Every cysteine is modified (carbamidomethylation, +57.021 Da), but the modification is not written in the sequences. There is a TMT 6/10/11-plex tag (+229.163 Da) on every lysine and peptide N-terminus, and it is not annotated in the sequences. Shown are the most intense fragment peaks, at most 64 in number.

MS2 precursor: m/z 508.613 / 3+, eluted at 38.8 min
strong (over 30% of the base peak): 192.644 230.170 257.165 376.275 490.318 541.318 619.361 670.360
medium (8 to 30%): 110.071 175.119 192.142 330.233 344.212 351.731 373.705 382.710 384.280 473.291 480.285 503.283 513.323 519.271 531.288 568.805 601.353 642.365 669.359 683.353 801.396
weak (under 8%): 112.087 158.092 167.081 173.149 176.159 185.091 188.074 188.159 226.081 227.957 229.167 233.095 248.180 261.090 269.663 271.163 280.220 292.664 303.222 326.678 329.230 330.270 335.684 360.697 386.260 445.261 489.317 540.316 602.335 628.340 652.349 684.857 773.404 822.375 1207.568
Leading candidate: KDSTDMVGGR
Confidence: good, 90%
Monoisotopic mass: 1522.8179 Da; Explained intensity: 15%; Bond coverage: 4 of 9; Neutral mass: 1522.817 Da; Order not shown by the fragments: K1-D2, S3-D5, V7-G9
Annotated peaks: 112.087 immonium R-NH3, 158.092 y1-NH3, 175.119 y1, 230.170 intact tag, 351.731 b2 2+, 503.283 b5 2+, 519.271 y5, 568.805 b6 2+, 822.375 y8

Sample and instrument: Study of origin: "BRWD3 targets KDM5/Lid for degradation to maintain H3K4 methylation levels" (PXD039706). Taxonomy: Drosophila melanogaster. Sample conditions: material: embryos; time: 18-24 h after egg laying; extract: anti-HA immunoprecipitation; mixed conditions: BRWD3-HA IP and Oregon-R control IP, 3 replicates each. Protease: trypsin. Instrument and fragmentation method: Orbitrap Fusion, HCD.